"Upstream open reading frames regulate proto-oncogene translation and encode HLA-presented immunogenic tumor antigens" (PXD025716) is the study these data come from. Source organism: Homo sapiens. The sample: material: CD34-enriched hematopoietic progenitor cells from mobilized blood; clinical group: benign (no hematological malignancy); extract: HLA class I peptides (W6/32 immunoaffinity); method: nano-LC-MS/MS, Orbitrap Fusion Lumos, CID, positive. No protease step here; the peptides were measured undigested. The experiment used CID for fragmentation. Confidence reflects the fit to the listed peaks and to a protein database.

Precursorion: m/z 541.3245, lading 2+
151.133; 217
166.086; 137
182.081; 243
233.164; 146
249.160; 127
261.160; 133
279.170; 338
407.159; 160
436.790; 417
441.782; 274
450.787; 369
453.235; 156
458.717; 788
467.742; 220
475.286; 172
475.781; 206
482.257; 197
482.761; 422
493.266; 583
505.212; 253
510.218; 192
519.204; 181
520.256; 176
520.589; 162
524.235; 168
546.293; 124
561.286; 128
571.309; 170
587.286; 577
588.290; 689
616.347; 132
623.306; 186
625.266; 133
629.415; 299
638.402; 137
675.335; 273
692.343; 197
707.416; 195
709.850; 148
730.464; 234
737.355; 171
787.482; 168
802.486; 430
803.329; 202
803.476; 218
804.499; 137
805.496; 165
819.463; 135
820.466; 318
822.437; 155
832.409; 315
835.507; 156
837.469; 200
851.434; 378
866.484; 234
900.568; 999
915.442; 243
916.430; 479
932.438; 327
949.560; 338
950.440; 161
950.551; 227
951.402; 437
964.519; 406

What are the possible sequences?
FVRLLTGLY (very high)

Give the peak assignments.
182.081 = y1, 453.235 = y4, 835.507 = y7, 629.415 = b5, 730.464 = b6, 787.482 = b7, 900.568 = b8, 450.787 = b8²⁺, 441.782 = b8-H2O²⁺